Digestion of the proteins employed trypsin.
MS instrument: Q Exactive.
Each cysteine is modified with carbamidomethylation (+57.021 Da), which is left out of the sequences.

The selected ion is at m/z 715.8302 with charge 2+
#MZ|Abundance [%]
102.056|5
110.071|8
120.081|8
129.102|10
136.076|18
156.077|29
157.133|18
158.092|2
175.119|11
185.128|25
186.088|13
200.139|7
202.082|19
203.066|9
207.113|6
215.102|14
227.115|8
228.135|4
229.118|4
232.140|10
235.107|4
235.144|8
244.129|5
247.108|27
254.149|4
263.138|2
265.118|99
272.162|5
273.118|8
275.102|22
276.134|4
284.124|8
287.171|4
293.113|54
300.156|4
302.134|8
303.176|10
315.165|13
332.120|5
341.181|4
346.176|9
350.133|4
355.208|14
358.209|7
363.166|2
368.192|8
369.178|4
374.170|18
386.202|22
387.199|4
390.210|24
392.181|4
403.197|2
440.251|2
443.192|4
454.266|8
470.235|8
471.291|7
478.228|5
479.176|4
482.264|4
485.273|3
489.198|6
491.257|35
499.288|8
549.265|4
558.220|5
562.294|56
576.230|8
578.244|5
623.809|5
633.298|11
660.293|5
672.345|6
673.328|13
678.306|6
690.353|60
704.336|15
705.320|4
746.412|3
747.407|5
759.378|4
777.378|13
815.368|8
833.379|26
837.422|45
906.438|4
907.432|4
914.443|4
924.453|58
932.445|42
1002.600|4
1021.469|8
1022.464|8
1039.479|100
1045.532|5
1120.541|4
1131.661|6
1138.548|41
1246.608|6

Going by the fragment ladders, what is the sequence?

The precursor ion at m/z 715.8302 carries charge 2+, so its neutral mass is 1429.646 Da.

Here is the y series, read from the C-terminus and starting from water plus a proton (19.018):
y1 175.119: +156.101 = R
y2 232.140: +57.021 = G
y3 303.176: +71.036 = A
y4 390.210: +87.034 = S
y5 491.257: +101.047 = T
y6 562.294: +71.037 = A
y7 690.353: +128.059 = Q
y8 837.422: +147.069 = F
y9 924.453: +87.031 = S
y10 1039.479: +115.026 = D
y11 1138.548: +99.069 = V
Gap between the last y ion and the whole peptide (MH+): 292.11 = perhaps E + Y (order unknown)

The b ions, taken from the N-terminus, build up from a proton (1.007):
b2 293.113: +292.106 = perhaps E + Y (order unknown)
b3 392.181: +99.068 = V

Partial sequence: [292.106 Da]VDSFQATSAGR.

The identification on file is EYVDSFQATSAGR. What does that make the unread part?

292.106 Da is EY, whose residues add up to 292.106.
Peptide mass: 1429.647 Da (calculated).

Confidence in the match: very high
Ions assigned: {"y1": 175.119, "y2": 232.140, "y3": 303.176, "y4": 390.210, "y5": 491.257, "y6": 562.294, "y7": 690.353, "y8": 837.422, "y9": 924.453, "y10": 1039.479, "y11": 1138.548, "b2": 293.113, "b3": 392.181, "y1-NH3": 158.092, "y7-H2O": 672.345, "y7-NH3": 673.328, "y9-H2O": 906.438, "y9-NH3": 907.432, "y10-H2O": 1021.469, "y11-H2O": 1120.541, "b2-H2O": 275.102, "b3-H2O": 374.170, "b4-H2O": 489.198, "b5-H2O": 576.230, "a1": 102.056, "a2": 265.118, "internal DS": 203.066, "internal SF-CO": 207.113, "internal VD": 215.102, "internal SF": 235.107, "internal YV-CO": 235.144, "internal YV": 263.138, "internal FQ": 276.134, "internal VDS-H2O": 284.124, "internal VDS": 302.134, "internal DSF": 350.133, "internal SFQ": 363.166, "imm F": 120.081, "imm Y": 136.076, "y10-H2O iso1": 1022.464}
Likely also present: IASNIVEAYDKAH, charge 2, m/z 715.87; its peaks: y1 156.077, b2 185.128, y2 227.115, b3 272.162, y3 355.208, b4 386.202, y4 470.235, b5 499.288, y5 633.298, y6 704.336, y7 833.379, y8 932.445, y9 1045.532, y11 1246.608